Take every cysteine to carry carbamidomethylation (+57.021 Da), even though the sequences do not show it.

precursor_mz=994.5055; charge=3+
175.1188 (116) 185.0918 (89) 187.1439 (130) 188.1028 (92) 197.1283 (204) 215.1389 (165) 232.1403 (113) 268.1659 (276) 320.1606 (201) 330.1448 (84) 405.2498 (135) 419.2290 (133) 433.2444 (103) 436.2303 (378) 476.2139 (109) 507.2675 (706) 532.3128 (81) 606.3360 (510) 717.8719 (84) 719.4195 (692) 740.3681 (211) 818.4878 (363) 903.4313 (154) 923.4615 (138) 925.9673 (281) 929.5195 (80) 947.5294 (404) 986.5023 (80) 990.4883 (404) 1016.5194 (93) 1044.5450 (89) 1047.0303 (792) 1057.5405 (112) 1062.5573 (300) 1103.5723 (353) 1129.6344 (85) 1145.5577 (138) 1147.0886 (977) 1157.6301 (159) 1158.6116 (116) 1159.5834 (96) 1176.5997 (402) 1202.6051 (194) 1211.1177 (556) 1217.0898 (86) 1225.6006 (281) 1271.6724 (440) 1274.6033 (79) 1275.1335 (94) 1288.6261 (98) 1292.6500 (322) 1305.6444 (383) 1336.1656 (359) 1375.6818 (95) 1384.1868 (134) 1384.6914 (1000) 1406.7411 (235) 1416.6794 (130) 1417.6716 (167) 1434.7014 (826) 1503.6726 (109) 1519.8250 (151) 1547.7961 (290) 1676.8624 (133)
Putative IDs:
1. ITAFVPRDGSLNYIEENDEVLVAGFGR - 0.99
Calculated mass: 2980.4931 Da
Intensity explained: 49%
Backbone bonds with an ion: 18 of 26
Source protein: Small ribosomal subunit protein uS12 (RpS23, Q8T3U2)
Observed mass: 2980.495 Da
Fragment assignments:
y1 175.1188
a2 187.1439
b2-H2O 197.1283
b2 215.1389
y2 232.1403
b3-H2O 268.1659
internal-TAF 320.1606
a4 405.2498
internal-TAFV 419.2290
b4 433.2444
y4 436.2303
y5 507.2675
b5 532.3128
y6 606.3360
b13²⁺ 717.8719
y7 719.4195
y8 818.4878
y9-H2O 929.5195
y9 947.5294
b10 1044.5450
y10 1062.5573
a11 1129.6344
b11 1157.6301
y11-NH3 1159.5834
y11 1176.5997
y22-NH3²⁺ 1217.0898
y22²⁺ 1225.6006
b12 1271.6724
y23²⁺ 1275.1335
y12-NH3 1288.6261
y12 1305.6444
b25²⁺ 1375.6818
y25²⁺ 1384.1868
y13-H2O 1416.6794
y13-H2O isotope 1417.6716
b15 1676.8624

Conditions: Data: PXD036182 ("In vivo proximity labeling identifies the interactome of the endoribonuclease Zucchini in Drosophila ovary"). Origin (species): Drosophila melanogaster. Ovaries lysed in SDS, acetone precipitated, urea denatured, reduced, alkylated, trypsin digested; biotinylated peptides enriched on streptavidin beads and eluted with acetonitrile/TFA; label-free LC-MS/MS on Orbitrap Eclipse. The sample: material: ovary; genotype: transgenic Zucchini-TurboID; treatment: bait: Zucchini-TurboID; extract: streptavidin-enriched biotinylated peptides. The digestion used trypsin. Instrument used: Orbitrap Eclipse. Fragmentation used: HCD.